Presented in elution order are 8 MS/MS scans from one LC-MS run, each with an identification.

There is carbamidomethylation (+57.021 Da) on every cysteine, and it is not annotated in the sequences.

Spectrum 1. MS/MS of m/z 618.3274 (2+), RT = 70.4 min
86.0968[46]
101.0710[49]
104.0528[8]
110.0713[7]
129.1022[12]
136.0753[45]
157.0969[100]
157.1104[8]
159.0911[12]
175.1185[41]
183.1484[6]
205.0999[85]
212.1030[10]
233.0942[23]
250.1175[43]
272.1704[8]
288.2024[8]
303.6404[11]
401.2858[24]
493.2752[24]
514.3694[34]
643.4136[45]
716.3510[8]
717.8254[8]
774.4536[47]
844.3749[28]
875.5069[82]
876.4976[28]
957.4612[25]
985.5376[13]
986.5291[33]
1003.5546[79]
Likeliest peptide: TMQTMEIILR
Confidence in the match: 99%
Intensity explained: 64% | Bond coverage: 8 of 9 | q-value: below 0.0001
Peaks accounted for:
mz,ion
205.10,a2
875.51,y7
1003.55,y8
101.07,imm(Q)
774.45,y6
86.10,imm(L/I)
643.41,y5
175.12,y1
514.37,y4
986.53,y8-NH3
401.29,y3
493.28,y8-H2O(2+)
233.09,b2
985.54,y8-H2O
104.05,imm(M)
288.20,y2

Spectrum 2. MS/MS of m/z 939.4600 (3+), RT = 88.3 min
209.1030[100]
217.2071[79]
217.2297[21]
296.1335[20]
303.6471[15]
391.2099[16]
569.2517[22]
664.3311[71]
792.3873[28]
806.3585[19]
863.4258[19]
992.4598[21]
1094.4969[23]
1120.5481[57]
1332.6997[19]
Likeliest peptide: HASICPASAQAFENLVKEAGAPEGSFK
Confidence in the match: 90%
Intensity explained: 78% | Bond coverage: 10 of 26 | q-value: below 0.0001 | Source protein: NAD-dependent succinate-semialdehyde dehydrogenase (IGS65_007430, A0AAX1K196) | Protein's organism: Streptococcus mutans
Peaks accounted for:
mz,ion
209.10,b2
664.33,y6
1120.55,y11
792.39,y8
1094.50,b11
569.25,b5
992.46,y10
296.13,b3
806.36,b8-H2O
863.43,y9
1332.70,y13
391.21,b4-H2O

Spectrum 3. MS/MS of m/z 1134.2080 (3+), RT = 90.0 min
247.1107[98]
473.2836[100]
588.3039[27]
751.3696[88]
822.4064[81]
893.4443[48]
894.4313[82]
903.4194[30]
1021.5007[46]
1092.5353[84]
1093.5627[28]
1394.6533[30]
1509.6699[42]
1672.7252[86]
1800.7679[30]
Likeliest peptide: VM(+15.99)VSAGDQVTAGQQLVQYDNSTAQAAYDQAVR
Confidence in the match: 90%
Intensity explained: 84% | Bond coverage: 12 of 31 | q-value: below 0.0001 | Source protein: Efflux RND transporter periplasmic adaptor subunit (IGS65_003825, A0AAX1K4G5) | Protein's organism: Streptococcus mutans
Peaks accounted for:
mz,ion
473.28,y4
247.11,b2
751.37,y6
1672.73,y15
1092.54,y10
822.41,y7
893.44,y8
1021.50,y9
1509.67,y14
1394.65,y13
903.42,b9
588.30,y5

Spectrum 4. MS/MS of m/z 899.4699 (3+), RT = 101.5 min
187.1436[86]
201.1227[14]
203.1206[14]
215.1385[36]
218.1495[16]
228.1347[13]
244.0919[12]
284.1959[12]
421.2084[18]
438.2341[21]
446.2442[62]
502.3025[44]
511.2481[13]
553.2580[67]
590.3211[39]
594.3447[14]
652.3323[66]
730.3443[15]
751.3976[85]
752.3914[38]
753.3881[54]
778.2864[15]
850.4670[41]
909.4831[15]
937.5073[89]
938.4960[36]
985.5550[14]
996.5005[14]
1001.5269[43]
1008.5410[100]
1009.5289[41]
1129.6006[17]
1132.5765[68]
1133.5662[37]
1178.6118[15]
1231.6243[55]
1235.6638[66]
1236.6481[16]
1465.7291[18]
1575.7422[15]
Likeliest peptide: KPIYPSVDTMVTEGGLASVVVDQYK
Confidence in the match: 99%
Intensity explained: 57% | Bond coverage: 13 of 24 | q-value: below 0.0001 | Source protein: ABC transporter substrate-binding protein (IGS65_001420, A0AAX1K2Z9) | Protein's organism: Streptococcus mutans
Peaks accounted for:
mz,ion
1008.54,y9
937.51,y8
751.40,y6
1132.58,b10
553.26,y4
652.33,y5
1235.66,y12
1231.62,b11
502.30,b4
1001.53,b9
850.47,y7
438.23,y3
421.21,y3-NH3
1465.73,y14
1575.74,b15
201.12,int(VT)
228.13,int(GGL)
244.09,int(DQ)

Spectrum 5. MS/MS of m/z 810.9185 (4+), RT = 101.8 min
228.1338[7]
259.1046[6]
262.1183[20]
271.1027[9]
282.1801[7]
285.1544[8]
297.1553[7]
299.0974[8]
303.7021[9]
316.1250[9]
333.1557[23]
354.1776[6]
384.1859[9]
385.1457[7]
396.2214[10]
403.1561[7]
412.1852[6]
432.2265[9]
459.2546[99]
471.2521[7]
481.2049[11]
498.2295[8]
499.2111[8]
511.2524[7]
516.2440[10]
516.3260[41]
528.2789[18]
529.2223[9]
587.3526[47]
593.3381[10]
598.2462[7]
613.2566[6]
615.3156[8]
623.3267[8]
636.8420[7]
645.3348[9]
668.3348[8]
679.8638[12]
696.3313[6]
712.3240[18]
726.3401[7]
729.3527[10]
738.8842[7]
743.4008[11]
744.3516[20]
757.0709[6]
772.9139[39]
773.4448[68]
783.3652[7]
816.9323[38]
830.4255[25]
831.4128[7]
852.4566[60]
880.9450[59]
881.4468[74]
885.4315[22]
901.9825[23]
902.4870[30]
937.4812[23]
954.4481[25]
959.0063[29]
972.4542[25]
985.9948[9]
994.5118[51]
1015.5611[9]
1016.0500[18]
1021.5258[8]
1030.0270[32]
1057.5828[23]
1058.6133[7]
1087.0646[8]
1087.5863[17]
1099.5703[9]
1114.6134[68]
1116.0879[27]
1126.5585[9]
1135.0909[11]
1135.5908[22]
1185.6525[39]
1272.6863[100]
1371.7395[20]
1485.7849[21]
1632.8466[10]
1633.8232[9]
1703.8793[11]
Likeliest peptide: DIKPSGTGESPLANLTDWLEVTREDGVKGR
Confidence in the match: 90%
Intensity explained: 34% | Bond coverage: 11 of 29 | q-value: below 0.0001 | Source protein: Leucine--tRNA ligase (leuS, Q8DS85) | Protein's organism: Streptococcus mutans
Peaks accounted for:
mz,ion
881.45,y15(2+) 13C
880.95,y15(2+)
994.51,y17(2+)
516.33,y5
772.91,y13(2+)
1030.03,y18(2+)
972.45,b10
954.45,b10-H2O
830.43,y14(2+)
937.48,y16(2+)
1135.59,y20(2+) 13C
885.43,b9
528.28,int(WLEV)
679.86,y12(2+)
1135.09,y20(2+)
516.24,int(LTDW)
396.22,int(PLAN)
529.22,int(PSGTGE)
1099.57,y10-NH3
985.99,y17-NH3(2+)
1021.53,y18-NH3(2+)
623.33,y11(2+)
282.18,int(PLA)
403.16,int(TDW)
385.15,int(TDW-H2O)
757.07,y20(3+)

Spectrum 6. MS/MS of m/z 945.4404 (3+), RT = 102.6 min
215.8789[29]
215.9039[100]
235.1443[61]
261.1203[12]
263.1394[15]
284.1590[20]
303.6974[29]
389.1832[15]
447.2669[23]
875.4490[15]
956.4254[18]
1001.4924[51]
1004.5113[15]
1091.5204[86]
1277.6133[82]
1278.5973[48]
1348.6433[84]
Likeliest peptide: VYEM(+15.99)FM(+15.99)GPLDASIAWSEEGLEGSRK
Confidence in the match: 90%
Intensity explained: 61% | Bond coverage: 8 of 24 | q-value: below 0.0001 | Source protein: Leucine--tRNA ligase (leuS, Q8DS85) | Protein's organism: Streptococcus mutans
Peaks accounted for:
mz,ion
1091.52,y10
1348.64,y12
1277.61,y11
235.14,a2
1001.49,y19(2+)
447.27,y4
875.45,y8
263.14,b2
1004.51,y9

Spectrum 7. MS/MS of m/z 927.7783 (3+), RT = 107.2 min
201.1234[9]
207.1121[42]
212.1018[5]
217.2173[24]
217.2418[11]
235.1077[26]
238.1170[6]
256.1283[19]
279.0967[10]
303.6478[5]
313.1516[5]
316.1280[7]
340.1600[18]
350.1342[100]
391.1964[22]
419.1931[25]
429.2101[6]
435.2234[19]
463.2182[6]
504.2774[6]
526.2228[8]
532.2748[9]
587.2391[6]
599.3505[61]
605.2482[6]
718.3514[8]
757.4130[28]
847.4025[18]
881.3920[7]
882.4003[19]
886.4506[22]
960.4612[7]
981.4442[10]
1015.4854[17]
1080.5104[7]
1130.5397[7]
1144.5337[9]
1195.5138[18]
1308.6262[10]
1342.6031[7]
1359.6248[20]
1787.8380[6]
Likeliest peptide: AYDIPSAYIWEINTEEEGTPNQIK
Confidence in the match: 99%
Intensity explained: 71% | Bond coverage: 12 of 23 | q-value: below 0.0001 | Source protein: Metal ABC transporter substrate-binding lipoprotein SloC (sloC, Q9KIJ3) | Protein's organism: Streptococcus mutans
Peaks accounted for:
mz,ion
350.13,b3
599.35,y5
207.11,a2
757.41,y7
235.11,b2
419.19,int(PSAY)
886.45,y8
1359.62,y12
256.13,int(PSA)
435.22,y8-NH3(2+)
340.16,int(PNQ)
1015.49,y9
279.10,int(YD)
532.27,int(PSAYI)
1144.53,y10
718.35,b7
316.13,int(WE)
1342.60,y12-NH3
881.39,b8
1787.84,y15
463.22,b4
429.21,int(IWE)
238.12,int(PSA-H2O)
212.10,int(PN)

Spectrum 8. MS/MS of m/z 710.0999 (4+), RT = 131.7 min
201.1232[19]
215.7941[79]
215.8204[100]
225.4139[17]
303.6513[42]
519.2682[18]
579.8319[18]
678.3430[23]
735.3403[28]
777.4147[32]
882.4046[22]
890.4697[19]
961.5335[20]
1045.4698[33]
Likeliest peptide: KGYVTEVLANYEPSLQYFSEWWK
Confidence in the match: 90%
Intensity explained: 37% | Bond coverage: 7 of 22 | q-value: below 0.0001 | Source protein: Glucose-6-phosphate isomerase (pgi, Q9X670) | Protein's organism: Streptococcus mutans
Peaks accounted for:
mz,ion
1045.47,y7
777.41,b7
735.34,y5
678.34,b6
882.40,y6
961.53,b9
519.27,y3

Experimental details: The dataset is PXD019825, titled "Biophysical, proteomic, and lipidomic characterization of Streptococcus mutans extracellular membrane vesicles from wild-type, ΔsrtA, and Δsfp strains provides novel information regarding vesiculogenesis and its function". The sample under study is from Streptococcus mutans serotype C. Sample details: material: cytoplasmic membrane; medium: Terleckyj defined medium; genotype: sfp deletion. Protease used: trypsin. What were the spectra measured on? Q Exactive HF.